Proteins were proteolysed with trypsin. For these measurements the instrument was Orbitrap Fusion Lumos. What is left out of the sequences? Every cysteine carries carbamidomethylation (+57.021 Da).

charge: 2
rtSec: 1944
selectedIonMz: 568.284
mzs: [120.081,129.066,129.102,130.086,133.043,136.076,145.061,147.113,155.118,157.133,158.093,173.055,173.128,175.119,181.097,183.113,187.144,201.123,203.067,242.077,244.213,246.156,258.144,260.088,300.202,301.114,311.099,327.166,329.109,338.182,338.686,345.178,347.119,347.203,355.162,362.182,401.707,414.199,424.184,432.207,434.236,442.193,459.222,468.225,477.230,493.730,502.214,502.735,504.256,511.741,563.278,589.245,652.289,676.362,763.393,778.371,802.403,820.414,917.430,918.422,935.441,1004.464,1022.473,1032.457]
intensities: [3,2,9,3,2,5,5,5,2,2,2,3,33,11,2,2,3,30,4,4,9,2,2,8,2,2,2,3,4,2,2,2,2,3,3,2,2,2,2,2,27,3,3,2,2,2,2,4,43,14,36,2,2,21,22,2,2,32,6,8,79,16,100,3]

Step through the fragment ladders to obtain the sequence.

Precursor m/z 568.284 at 2+ works out to 1134.553 Da neutral mass.

y series from the C-terminal end, starting value H2O + H+ (19.018):
y1 175.119: +156.101 = R
y2 246.156: +71.037 = A
y3 347.203: +101.047 = T
y4 434.236: +87.033 = S
y5 563.278: +129.042 = E
y6 676.362: +113.084 = L/I
y7 763.393: +87.031 = S
y8 820.414: +57.021 = G
y9 935.441: +115.027 = maybe D
y10 1022.473: +87.032 = S
Step from the final y ion to the whole peptide (MH+): 113.09 = L/I

That gives LS[gap 115.027]GSLESTAR; these steps do not settle the rest. Each L may be isoleucine.

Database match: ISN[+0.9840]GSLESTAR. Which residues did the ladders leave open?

Gap 115.027 -> N[+0.9840] (115.027)
The peptide's calculated mass is 1134.552 Da.

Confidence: very high
Fragment assignments:
* 175.119 = y1 +R
* 246.156 = y2 +A
* 347.203 = y3 +T
* 434.236 = y4 +S
* 563.278 = y5 +E
* 676.362 = y6 +L
* 338.686 = y6^2
* 763.393 = y7 +S
* 820.414 = y8 +G
* 935.441 = y9 +N[+0.9840]
* 468.225 = y9^2
* 1022.473 = y10 +S
* 511.741 = y10^2
* 201.123 = b2 +IS
* 158.093 = y1-NH3
* 802.403 = y8-H2O
* 401.707 = y8-H2O^2
* 917.430 = y9-H2O
* 918.422 = y9-NH3
* 459.222 = y9-H2O^2
* 1004.464 = y10-H2O
* 502.735 = y10-H2O^2
* 183.113 = b2-H2O
* 355.162 = b4-H2O
* 442.193 = b5-H2O
* 173.128 = a2
* 145.061 = int GS
* 173.055 = int N[+0.9840]G
* 203.067 = int SN[+0.9840]
* 242.077 = int SN[+0.9840]G-H2O
* 258.144 = int GSL
* 260.088 = int SN[+0.9840]G
* 347.119 = int SN[+0.9840]GS